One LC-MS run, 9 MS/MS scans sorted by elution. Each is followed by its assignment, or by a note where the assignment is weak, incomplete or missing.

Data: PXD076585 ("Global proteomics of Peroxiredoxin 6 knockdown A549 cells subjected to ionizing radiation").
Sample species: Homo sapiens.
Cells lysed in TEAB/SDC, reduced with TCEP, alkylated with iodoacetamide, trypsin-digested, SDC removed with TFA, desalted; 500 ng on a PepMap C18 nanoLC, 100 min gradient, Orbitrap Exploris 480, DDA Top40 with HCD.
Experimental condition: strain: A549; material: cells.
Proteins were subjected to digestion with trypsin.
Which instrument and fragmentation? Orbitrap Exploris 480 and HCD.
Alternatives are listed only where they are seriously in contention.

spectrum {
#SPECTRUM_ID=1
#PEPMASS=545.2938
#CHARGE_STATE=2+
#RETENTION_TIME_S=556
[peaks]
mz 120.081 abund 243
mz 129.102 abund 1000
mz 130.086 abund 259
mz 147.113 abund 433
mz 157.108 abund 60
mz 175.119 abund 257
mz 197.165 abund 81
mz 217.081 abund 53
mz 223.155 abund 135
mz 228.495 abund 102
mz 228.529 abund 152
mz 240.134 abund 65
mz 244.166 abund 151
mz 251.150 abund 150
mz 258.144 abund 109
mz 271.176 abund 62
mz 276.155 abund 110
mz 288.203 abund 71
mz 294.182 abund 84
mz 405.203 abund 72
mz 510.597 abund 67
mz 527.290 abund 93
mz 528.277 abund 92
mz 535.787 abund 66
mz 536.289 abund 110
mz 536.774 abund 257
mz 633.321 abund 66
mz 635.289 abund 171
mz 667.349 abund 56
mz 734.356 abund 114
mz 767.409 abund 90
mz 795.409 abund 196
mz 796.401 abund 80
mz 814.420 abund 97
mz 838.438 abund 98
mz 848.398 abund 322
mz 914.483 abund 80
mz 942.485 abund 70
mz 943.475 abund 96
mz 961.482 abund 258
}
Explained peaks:
147.113 y1+
276.155 y2+
405.203 y3+
635.289 y5+
734.356 y6+
848.398 y7+
961.482 y8+
814.420 b7+
943.475 b8+
129.102 y1-H2O+
130.086 y1-NH3+
258.144 y2-H2O+
536.289 p-H2O++
536.774 p-NH3++
Top hit: KLNVTEQ(+0.98)EK
Confidence: confident
Competing matches: none in contention

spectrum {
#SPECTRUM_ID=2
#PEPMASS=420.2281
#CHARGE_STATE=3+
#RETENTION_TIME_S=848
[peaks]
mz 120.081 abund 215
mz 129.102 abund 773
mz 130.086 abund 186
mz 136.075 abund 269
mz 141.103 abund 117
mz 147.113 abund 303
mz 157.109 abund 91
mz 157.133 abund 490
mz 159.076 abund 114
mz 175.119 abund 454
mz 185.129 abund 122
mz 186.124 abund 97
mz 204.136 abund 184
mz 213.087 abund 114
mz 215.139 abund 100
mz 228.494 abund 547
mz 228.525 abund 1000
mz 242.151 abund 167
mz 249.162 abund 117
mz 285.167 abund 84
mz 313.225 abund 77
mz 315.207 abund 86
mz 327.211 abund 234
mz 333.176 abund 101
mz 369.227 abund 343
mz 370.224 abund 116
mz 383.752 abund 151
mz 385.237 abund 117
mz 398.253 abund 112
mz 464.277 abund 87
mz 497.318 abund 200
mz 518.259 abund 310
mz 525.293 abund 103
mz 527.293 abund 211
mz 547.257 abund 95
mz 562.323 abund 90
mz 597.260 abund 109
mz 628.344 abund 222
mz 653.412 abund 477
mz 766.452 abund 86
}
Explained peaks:
147.113 y1+
333.176 y2+
518.259 y4+
285.167 b2+
398.253 b3+
527.293 b4+
628.344 b5+
129.102 y1-H2O+
130.086 y1-NH3+
Top hit: RQLETLGQE(+57.02)K
Confidence: likely
Competing matches: none in contention

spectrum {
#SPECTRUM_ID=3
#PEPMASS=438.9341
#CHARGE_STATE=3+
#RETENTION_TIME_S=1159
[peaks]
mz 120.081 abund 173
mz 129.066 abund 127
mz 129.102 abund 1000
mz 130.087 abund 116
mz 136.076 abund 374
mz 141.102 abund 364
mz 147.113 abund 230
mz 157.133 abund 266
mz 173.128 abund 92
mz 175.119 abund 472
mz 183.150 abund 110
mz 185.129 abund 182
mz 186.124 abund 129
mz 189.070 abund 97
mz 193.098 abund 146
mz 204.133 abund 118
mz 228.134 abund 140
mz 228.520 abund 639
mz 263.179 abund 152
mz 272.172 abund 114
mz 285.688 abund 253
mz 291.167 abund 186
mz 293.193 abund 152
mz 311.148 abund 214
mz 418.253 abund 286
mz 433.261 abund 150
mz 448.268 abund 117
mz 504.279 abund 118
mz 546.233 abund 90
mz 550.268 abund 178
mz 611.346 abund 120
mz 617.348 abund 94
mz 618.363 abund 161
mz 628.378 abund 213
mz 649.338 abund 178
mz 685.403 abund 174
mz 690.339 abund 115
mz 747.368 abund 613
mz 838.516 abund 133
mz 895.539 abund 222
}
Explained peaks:
147.113 y1+
628.378 y5+
838.516 y7+
129.102 y1-H2O+
130.087 y1-NH3+
611.346 y5-NH3+
433.261 p-NH3+++
136.076 immonium Y
Top hit: K(+57.02)YKPLDLRPK
Confidence: unlikely
Competing matches: KYKPLDLRPK(+57.02) [unlikely]; KYK(+57.02)PLDLRPK [unlikely]; KYKPLD(+57.02)LRPK [unlikely]

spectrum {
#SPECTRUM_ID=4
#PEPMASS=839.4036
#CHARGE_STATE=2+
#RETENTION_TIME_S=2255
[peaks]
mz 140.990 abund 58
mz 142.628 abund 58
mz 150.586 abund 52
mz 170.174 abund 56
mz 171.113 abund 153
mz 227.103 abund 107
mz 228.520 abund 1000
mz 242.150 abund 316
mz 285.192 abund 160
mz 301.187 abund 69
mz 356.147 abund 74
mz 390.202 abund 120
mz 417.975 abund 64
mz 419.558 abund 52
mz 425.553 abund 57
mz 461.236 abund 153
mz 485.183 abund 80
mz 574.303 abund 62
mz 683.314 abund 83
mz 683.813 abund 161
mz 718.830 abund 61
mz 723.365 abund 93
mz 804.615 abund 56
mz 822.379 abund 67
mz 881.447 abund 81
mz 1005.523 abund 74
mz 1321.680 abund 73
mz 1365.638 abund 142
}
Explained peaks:
390.202 y3+
461.236 y4+
723.365 y6+
881.447 y8+
1365.638 y12+
683.314 y12++
718.830 y13++
171.113 b2+
242.150 b3+
356.147 internal-PEE
Top hit: LGAAPEEESAYVAGE(+57.02)K
Confidence: unlikely
Competing matches: none in contention

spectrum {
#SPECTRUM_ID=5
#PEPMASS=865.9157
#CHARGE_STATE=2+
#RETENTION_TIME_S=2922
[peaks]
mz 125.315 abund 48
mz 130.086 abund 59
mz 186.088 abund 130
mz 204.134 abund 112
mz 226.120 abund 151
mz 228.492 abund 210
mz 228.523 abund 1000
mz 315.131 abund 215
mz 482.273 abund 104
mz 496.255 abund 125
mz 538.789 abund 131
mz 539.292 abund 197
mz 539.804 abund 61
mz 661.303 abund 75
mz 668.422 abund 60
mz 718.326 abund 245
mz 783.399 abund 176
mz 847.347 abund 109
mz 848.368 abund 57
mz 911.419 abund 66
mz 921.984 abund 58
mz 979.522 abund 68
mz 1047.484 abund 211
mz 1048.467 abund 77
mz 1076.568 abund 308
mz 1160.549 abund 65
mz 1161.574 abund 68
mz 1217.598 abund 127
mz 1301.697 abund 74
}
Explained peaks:
204.134 y1+
661.303 y5+
718.326 y6+
847.347 y7+
1047.484 y9+
1160.549 y10+
1217.598 y11+
186.088 b3+
496.255 b7-H2O+
Top hit: GAGTGGLGLTVEGPC(+57.02)EAK(+57.02)
Confidence: unlikely
Competing matches: GAGTGGLGLTVEGPC(+57.02)E(+57.02)AK [unlikely]

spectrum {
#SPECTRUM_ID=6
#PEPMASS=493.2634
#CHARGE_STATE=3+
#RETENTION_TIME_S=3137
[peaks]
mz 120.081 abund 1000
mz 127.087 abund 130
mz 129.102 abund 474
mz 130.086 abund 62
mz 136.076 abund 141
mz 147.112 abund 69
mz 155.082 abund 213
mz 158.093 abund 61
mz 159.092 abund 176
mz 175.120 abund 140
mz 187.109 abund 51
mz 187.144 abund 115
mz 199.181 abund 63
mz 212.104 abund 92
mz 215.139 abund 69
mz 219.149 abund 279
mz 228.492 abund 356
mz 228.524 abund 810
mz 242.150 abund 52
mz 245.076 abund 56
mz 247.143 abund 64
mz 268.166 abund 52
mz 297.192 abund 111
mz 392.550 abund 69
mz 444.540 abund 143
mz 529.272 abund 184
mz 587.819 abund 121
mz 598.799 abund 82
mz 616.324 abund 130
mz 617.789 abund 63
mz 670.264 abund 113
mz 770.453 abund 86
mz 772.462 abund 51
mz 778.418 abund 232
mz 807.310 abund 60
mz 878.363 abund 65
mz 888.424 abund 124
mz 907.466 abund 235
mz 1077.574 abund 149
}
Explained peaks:
175.120 y1+
778.418 y6+
907.466 y7+
1077.574 y9+
587.819 y10++
616.324 y11++
247.143 b2+
529.272 b10++
158.093 y1-NH3+
219.149 a2+
212.104 internal-GPG
268.166 internal-PGI
120.081 immonium F
Top hit: VFGPGIEGK(+57.02)DVFR
Confidence: possible
Competing matches: VFGPGIEGKD(+57.02)VFR [unlikely]

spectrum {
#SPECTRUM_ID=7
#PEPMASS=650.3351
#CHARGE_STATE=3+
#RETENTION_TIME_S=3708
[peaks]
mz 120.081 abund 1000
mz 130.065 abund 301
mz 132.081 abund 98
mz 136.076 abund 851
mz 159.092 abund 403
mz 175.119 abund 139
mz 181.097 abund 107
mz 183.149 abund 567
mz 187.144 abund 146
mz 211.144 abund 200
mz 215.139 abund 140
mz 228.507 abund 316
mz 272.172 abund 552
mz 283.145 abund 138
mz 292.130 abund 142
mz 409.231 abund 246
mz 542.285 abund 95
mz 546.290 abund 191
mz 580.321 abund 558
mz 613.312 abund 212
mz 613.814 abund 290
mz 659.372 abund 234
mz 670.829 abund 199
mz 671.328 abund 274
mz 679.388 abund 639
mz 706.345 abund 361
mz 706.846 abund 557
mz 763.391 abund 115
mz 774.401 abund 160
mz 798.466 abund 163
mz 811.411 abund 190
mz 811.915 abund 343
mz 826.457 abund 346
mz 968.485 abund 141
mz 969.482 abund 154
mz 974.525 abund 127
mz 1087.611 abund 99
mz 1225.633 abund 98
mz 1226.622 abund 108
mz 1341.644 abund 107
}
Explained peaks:
175.119 y1+
774.401 b7+
136.076 immonium Y
Top hit: KPKAEGYAEGDLTLYHR via the M+1 peak
Confidence: possible
Competing matches: none in contention

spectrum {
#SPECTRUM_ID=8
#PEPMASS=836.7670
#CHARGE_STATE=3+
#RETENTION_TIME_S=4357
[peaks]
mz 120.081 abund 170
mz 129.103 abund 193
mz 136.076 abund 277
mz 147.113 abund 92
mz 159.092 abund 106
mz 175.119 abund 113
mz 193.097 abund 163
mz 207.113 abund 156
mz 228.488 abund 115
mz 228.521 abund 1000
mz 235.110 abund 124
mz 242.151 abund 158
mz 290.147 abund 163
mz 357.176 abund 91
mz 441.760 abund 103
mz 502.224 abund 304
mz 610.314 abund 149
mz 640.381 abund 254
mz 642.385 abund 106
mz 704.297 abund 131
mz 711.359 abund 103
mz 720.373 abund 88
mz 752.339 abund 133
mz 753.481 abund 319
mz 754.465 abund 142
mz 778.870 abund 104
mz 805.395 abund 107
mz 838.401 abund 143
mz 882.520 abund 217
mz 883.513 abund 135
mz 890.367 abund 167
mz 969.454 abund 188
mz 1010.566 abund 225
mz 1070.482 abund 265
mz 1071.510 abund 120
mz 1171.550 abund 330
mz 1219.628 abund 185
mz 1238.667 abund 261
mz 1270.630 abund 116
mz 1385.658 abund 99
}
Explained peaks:
147.113 y1+
969.454 y7+
1070.482 y8+
1171.550 y9+
1270.630 y10+
1385.658 y11+
640.381 b5+
882.520 b7+
441.760 b7++
1010.566 b8+
1238.667 b10+
129.103 y1-H2O+
805.395 y13-NH3++
357.176 internal-QLD
136.076 immonium Y
Top hit: RIQEIIEQLDVTTSEYEK(+57.02)EK
Confidence: unlikely
Competing matches: RIQEIIEQLDVTTSEYE(+57.02)KEK [unlikely]; RIQEIIEQLDVTTSE(+57.02)YEKEK [unlikely]; RIQEIIEQLDVTTSEYEKE(+57.02)K [unlikely]

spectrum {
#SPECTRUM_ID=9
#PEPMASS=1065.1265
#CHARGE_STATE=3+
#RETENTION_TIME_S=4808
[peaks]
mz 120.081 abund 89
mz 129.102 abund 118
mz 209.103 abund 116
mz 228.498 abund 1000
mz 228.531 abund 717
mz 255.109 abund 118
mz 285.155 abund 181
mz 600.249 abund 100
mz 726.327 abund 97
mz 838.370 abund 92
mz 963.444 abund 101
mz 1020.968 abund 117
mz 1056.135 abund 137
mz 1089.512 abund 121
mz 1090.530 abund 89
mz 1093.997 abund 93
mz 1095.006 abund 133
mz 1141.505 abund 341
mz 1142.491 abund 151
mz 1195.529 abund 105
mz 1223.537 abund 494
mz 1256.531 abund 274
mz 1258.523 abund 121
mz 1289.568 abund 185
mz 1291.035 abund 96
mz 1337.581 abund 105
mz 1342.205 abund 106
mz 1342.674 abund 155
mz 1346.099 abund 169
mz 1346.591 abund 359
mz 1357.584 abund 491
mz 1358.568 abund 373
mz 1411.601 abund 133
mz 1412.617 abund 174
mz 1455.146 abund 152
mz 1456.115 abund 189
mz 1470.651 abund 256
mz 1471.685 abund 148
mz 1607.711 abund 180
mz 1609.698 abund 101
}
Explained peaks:
726.327 y5+
1141.505 y9+
1256.531 y10+
1357.584 y11+
1470.651 y12+
1607.711 y13+
1093.997 y18++
1223.537 y21++
1346.099 y23++
1411.601 y24++
285.155 b3+
209.103 y3-NH3++
1142.491 y19-H2O++
1337.581 y23-NH3++
600.249 b6-NH3+
129.102 a2+
120.081 immonium F
1346.591 y23++ 13C
Top hit: VGQSMNMGSDFDVFAHITN(+0.98)NTAEEYVC(+57.02)R
Confidence: likely
Competing matches: VGQSMNMGSDFDVFAHITNN(+0.98)TAEEYVC(+57.02)R [unlikely]